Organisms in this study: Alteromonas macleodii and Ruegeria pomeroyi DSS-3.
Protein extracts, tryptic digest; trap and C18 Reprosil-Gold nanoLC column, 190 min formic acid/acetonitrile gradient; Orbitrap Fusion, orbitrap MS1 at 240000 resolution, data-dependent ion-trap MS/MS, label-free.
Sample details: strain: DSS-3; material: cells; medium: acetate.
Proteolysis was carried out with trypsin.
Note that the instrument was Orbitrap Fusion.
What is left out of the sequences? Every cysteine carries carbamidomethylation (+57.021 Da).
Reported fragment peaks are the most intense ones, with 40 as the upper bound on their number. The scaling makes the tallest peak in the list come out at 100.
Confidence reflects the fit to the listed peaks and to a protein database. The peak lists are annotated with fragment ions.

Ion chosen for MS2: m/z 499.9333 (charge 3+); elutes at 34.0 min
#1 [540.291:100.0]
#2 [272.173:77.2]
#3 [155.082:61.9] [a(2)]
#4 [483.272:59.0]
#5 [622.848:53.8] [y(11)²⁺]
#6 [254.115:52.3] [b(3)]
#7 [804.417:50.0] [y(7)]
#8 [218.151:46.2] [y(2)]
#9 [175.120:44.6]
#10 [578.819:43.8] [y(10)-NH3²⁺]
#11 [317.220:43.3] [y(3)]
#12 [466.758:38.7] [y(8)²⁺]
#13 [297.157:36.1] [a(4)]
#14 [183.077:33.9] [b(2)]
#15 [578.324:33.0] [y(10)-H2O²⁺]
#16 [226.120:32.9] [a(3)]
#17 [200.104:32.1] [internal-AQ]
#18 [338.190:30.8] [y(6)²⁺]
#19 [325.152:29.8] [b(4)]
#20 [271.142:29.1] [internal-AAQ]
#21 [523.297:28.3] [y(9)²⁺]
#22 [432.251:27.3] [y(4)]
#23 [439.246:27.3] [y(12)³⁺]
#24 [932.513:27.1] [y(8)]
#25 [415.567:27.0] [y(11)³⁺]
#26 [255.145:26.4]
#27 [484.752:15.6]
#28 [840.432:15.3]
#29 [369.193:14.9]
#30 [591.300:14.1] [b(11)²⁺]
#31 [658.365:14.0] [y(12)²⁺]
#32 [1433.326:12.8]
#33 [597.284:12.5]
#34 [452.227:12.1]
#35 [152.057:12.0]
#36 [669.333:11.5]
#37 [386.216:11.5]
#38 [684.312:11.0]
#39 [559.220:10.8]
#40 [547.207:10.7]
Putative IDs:
1. (pyro)-QAAAQLKEDKDVAK - 99%
Chemical formula: C64H108N18O23
Calculated mass: 1496.7835 Da
Error: -3.6 ppm
Cleavages seen: 10 of 13
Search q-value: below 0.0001
Taxon: Ruegeria pomeroyi
Neutral mass: 1496.778 Da